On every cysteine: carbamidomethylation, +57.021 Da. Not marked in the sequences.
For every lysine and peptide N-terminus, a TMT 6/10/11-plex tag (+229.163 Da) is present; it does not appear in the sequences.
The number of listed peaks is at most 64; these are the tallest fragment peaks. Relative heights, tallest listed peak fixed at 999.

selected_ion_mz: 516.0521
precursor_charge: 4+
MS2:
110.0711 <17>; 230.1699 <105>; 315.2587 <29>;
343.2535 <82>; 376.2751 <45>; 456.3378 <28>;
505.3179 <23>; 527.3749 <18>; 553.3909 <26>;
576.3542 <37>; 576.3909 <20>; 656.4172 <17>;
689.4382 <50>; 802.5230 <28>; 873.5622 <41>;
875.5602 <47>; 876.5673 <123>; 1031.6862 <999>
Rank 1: LPLADQGSSHHITVK
Estimated confidence: 85%
Next best: another sequence or form, 15%
Mods: only the fixed ones; Molecular formula: C86[13C]8H155N23[15N]2O26; Theoretical neutral mass: 2060.1784 Da; Intensity explained: 19%; Backbone bonds with an ion: 4 of 14; Source protein: Desmoplakin (DSP, P15924); Residues: 691-705; Neutral mass: 2060.179 Da; Peptide ends: one end was not made by the enzyme
Peak annotations: 110.0711 Imm-H, 230.1699 tag ion, 315.2587 a1, 343.2535 b1, 376.2751 y1, 553.3909 b3, 576.3909 y3

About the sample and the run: The sample was obtained from Homo sapiens. The sample: material: esophageal biopsy; multiplexed: Barrett's esophagus, paired adjacent normal and non-Barrett's control biopsies. The protease here was trypsin. Instrument for these spectra: Q Exactive HF-X. Fragment peaks have been charge-reduced to 1+ wherever their charge could be determined.